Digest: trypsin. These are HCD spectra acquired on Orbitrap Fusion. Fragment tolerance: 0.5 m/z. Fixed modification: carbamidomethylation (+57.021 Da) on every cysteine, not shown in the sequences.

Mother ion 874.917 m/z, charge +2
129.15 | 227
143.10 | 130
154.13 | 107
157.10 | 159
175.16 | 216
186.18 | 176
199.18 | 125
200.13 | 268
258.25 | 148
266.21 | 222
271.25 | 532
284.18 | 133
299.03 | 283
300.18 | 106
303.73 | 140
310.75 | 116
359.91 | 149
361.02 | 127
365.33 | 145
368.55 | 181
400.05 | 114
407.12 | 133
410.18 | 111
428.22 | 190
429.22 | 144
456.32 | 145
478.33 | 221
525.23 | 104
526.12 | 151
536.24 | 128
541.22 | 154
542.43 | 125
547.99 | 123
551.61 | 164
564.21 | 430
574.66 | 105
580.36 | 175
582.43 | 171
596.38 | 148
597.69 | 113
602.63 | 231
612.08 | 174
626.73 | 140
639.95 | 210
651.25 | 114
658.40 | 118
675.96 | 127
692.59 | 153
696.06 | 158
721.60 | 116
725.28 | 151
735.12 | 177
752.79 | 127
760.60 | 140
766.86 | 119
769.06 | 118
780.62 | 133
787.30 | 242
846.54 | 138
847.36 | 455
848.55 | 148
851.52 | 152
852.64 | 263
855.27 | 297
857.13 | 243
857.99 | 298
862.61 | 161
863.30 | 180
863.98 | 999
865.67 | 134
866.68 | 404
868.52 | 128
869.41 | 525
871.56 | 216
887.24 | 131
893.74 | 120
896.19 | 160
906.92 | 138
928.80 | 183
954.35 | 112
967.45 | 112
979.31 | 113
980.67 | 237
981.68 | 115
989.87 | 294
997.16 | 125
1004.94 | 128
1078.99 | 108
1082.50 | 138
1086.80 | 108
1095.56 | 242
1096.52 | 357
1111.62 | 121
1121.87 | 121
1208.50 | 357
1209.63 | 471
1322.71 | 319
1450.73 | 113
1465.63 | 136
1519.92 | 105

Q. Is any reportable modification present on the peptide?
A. No.

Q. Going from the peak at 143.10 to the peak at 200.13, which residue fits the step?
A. The separation is 57.03, consistent with glycine (G) at residue mass 57.02.

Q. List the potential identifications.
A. AAGVEIIDDWDGFGQR (99%)

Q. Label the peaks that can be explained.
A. 143.10 -> b2, 157.10 -> y1-H2O, 175.16 -> y1, 200.13 -> b3, 271.25 -> a4, 299.03 -> b4, 410.18 -> b5-H2O, 428.22 -> b5, 541.22 -> b6, 564.21 -> y5, 847.36 -> y7-H2O, 848.55 -> y7-H2O iso1, 1095.56 -> y9, 1208.50 -> y10, 1450.73 -> y12